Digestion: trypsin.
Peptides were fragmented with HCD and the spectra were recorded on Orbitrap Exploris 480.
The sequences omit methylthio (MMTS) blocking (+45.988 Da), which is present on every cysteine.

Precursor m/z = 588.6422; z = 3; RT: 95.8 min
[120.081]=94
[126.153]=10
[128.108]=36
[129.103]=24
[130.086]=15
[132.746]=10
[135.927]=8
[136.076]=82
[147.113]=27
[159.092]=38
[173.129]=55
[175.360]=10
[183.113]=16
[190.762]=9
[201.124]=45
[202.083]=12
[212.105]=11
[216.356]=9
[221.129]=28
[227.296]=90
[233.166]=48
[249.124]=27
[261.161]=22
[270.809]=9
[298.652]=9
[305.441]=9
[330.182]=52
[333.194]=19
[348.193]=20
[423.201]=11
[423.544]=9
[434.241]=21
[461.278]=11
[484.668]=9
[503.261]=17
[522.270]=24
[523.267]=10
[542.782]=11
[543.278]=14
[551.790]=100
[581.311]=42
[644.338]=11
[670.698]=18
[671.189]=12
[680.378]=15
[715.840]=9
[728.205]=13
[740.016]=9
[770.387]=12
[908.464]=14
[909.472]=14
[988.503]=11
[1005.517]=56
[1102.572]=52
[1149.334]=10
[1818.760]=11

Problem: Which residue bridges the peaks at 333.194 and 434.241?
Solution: The step is 101.047; threonine (T) has residue mass 101.048 and matches it.

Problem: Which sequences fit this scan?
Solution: VTFISNPPNNVFTWK [firm, 99%]

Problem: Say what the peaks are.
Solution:
| m/z | ion |
|---|---|
| 120.081 | imm. F |
| 129.103 | y1-H2O |
| 130.086 | y1-NH3 |
| 147.113 | y1 |
| 159.092 | imm. W |
| 173.129 | a2 |
| 183.113 | b2-H2O |
| 201.124 | b2 |
| 202.083 | internal-SN |
| 212.105 | internal-NP |
| 221.129 | internal-TF-CO |
| 233.166 | internal-FI-CO |
| 249.124 | internal-TF |
| 261.161 | internal-FI |
| 330.182 | b3-H2O |
| 333.194 | y2 |
| 348.193 | b3 |
| 423.201 | internal-NPPN |
| 434.241 | y3 |
| 461.278 | b4 |
| 503.261 | y8^2+ |
| 522.270 | internal-PPNNV |
| 542.782 | y9-H2O^2+ |
| 543.278 | y9-NH3^2+ |
| 551.790 | y9^2+ |
| 581.311 | y4 |
| 644.338 | b6-H2O |
| 680.378 | y5 |
| 908.464 | y7 |
| 909.472 | y7 M+1 |
| 1005.517 | y8 |
| 1102.572 | y9 |

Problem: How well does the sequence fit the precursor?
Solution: Calculated m/z: 588.6420; error: +0.3 ppm.